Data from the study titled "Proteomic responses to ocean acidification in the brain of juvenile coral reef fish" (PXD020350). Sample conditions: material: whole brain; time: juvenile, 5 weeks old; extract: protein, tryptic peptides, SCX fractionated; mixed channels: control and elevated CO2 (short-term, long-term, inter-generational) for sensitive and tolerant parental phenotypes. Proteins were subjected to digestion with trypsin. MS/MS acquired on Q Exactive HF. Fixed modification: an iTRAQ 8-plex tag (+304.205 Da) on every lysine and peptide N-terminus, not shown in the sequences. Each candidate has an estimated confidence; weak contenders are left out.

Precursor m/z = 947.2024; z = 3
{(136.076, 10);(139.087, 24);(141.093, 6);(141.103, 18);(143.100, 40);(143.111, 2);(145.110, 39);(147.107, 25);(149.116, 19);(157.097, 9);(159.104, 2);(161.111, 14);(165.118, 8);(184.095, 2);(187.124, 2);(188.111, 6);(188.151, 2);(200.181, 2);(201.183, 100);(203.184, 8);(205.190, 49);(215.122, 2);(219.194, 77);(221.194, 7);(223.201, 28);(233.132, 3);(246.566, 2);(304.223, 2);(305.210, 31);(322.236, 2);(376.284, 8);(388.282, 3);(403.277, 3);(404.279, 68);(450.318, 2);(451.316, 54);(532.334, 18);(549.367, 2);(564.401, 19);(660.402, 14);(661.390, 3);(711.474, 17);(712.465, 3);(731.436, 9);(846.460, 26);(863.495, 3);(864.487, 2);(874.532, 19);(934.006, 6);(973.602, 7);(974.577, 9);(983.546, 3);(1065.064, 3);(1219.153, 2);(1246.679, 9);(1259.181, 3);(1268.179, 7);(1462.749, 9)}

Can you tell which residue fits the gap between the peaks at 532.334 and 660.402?
Observed 128.068, residue mass 128.059, matched to glutamine (Q).

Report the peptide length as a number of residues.
It contains 17 residues.

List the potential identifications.
VQQADKVSEGSEVYFLK
P(correct): 99%

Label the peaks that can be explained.
y(1) = 451.316, y(2) = 564.401, y(3) = 711.474, y(4) = 874.532, y(5) = 973.602, y(8) = 1246.679, y(10) = 1462.749, b(1) = 404.279, b(2) = 532.334, b(3) = 660.402, b(4) = 731.436, b(5) = 846.460, b(12)²⁺ = 934.006, b(13)²⁺ = 983.546, b(14)²⁺ = 1065.064, a(1) = 376.284, Imm-Y = 136.076, cleaved tag = 305.210

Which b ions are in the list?
b1, b2, b3, b4, b5, b12, b13 and b14.

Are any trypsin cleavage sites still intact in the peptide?
1 skipped, after K6.

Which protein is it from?
Ubiquitin carboxyl-terminal hydrolase (A0A3Q1EFY5), residues 64 to 80; it is shared, with other genes numbering 4.